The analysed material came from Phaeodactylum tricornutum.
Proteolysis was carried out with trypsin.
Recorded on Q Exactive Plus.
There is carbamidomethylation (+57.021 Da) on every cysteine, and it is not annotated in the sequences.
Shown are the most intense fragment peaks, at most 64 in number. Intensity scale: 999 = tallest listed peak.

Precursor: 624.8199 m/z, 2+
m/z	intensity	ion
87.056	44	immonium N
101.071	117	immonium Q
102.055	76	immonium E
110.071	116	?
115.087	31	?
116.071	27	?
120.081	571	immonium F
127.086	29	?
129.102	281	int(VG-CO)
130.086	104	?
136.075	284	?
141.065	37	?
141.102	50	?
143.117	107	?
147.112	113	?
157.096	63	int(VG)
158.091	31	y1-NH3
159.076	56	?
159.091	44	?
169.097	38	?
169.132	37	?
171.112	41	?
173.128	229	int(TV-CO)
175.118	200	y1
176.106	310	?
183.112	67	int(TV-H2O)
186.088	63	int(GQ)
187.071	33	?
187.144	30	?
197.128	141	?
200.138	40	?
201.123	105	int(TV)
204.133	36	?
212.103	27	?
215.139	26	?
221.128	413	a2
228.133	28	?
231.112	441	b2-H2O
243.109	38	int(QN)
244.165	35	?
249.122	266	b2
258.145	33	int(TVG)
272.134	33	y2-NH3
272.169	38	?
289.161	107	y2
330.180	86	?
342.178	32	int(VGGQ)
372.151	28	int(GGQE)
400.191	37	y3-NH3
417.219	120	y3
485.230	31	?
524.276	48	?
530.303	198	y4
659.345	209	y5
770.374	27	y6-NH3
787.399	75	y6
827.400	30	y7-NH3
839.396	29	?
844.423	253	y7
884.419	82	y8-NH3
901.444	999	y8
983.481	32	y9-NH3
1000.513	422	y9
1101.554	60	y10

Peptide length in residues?
Residue count: 11.

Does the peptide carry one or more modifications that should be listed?
No, nothing to report.

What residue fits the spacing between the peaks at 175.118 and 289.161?
A gap of 114.043 fits asparagine (N), residue mass 114.043.

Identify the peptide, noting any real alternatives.
FTVGGQELQNR
ID confidence: 99%

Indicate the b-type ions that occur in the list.
b2.

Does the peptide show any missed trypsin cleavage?
The peptide contains none.